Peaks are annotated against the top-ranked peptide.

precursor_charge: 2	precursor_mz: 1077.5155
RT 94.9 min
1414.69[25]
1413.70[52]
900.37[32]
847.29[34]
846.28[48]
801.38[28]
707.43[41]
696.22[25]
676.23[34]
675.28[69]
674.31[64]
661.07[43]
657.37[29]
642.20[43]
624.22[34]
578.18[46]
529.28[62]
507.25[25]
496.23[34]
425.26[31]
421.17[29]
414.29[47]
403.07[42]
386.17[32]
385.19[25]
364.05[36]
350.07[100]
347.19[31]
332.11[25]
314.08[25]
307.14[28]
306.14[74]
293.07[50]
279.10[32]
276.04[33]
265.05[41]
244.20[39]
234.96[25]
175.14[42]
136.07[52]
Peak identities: y(2) +PK 244.20, y(4) +GL 414.29, y(5) +N(+0.98) 529.28, y(6) +Q 657.37, y(9) +GSV 900.37, y(14) 1413.70, y(14)^2+ 707.43, b(2) +EY 293.07, b(3) +A 364.05, b(5) +YD 642.20, b(5)-H2O 624.22, a(2) 265.05, imm Y 136.07, y(14) M+1 1414.69
Sequences that fit:
1) EYAYDVPTSVEGSVQN(+0.98)GLPK, probable
Elemental formula: C95H144N22O35
Calculated mass: 2153.0164 Da
Matched intensity: 36%

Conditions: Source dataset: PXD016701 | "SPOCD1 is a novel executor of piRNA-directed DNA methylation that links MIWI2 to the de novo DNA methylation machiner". Sample organism: Mus musculus. The study asks how the piRNA-guided protein MIWI2 directs de novo DNA methylation of young transposable elements in male foetal germ cells. Anti-HA affinity purifications from foetal testes of mice carrying HA-tagged SPOCD1 were compared with the same purification from wild-type testes to find SPOCD1-associated proteins, with lysates treated with benzonase. Experimental condition: material: foetal testis; time: embryonic day 16.5; genotype: Spocd1 HA-tagged (Spocd1HA/+); treatment: benzonase; extract: anti-HA immunoprecipitation. The digest was prepared with trypsin. The instrument was Orbitrap Fusion Lumos, and the fragmentation method was HCD. MS2 resolution: low (0.5 m/z tolerance).